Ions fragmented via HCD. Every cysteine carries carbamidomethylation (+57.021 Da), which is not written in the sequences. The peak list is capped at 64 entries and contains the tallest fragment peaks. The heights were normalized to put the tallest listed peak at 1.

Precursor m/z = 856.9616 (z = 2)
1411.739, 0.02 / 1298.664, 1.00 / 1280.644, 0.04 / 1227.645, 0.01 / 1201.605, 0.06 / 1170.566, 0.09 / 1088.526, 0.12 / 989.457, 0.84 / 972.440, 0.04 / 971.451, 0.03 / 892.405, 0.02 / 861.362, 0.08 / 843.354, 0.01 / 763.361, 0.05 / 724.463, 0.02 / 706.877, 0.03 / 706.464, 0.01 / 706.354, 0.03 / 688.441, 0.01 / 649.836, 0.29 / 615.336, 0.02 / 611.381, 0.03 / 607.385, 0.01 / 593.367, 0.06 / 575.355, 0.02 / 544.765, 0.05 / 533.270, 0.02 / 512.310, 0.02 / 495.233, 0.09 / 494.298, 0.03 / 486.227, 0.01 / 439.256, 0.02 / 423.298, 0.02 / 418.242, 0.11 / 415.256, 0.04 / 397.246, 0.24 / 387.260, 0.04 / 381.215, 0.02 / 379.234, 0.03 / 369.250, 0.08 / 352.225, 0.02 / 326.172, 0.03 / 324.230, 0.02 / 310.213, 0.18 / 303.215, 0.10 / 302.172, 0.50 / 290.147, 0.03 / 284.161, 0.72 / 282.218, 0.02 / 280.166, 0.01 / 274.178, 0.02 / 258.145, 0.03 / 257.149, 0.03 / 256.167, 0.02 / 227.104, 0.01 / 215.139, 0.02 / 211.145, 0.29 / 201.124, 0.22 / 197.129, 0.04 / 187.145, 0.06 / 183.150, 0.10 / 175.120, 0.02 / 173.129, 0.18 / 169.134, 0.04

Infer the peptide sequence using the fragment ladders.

The precursor m/z of 856.9616 at charge 2+ translates to a neutral mass of 1711.909 Da.

y ladder from the C-terminus, baseline water + proton = 19.018:
y2 303.215: +284.197 = a gap that may be K + R (this step gives no order)
y3 418.242: +115.027 = D
y4 533.270: +115.028 = D
y6 763.361: +230.091 = a gap that may be E + T, or M + V (this step gives no order)
y7 892.405: +129.044 = E
y8 989.457: +97.052 = P
y9 1088.526: +99.069 = V
y10 1201.605: +113.079 = L/I
y11 1298.664: +97.059 = P
y12 1411.739: +113.075 = L/I
Beyond the last y ion, up to the whole peptide (MH+): 301.18 = an unassigned stretch

Stepping through the b ions from the N-terminus, beginning from a proton (1.007):
b2 201.124: +200.117 = a gap that may be L/I + S, or T + V (this step gives no order)
b3 302.172: +101.048 = T
b4 415.256: +113.084 = L/I
b5 512.310: +97.054 = P
b7 724.463: +212.153 = a gap that may be L/I + V (this step gives no order)

Partial sequence: {200.117}TLPLVPE{230.091}DD{284.197}. Any L could be I.

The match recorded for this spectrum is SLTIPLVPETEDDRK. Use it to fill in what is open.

200.117 Da is SL, whose residues add up to 200.116.
230.091 Da is TE, whose residues add up to 230.090.
284.197 Da is RK, whose residues add up to 284.196.
Calculated mass 1711.899 Da; observed 1711.909 Da.

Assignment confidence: secure
Fragment annotation:
* 1298.66 = y11
* 989.46 = y8
* 284.16 = b3-H2O
* 302.17 = b3
* 211.15 = int. IP
* 649.84 = y11++
* 397.25 = b4-H2O
* 201.12 = b2
* 310.21 = int. PLV
* 173.13 = a2
* 1088.53 = y9
* 418.24 = y3
* 303.22 = y2
* 183.15 = int. IP-CO
* 495.23 = y8++
* 1201.61 = y10
* 187.15 = int. LT-CO
* 763.36 = y6
* 544.77 = y9++
* 197.13 = int. VP
* 387.26 = a4
* 169.13 = int. VP-CO
* 1280.64 = y11-H2O
* 415.26 = b4
* 326.17 = int. VPE
* 494.30 = b5-H2O
* 971.45 = y8-H2O
* 215.14 = int. LT
* 533.27 = y4
* 1411.74 = y12
* 892.41 = y7
* 274.18 = a3
* 439.26 = int. LVPE
* 324.23 = int. IPL
* 724.46 = b7
* 512.31 = b5
* 423.30 = int. IPLV
* 607.39 = b6-H2O
* 486.23 = y8-H2O++
* 227.10 = int. PE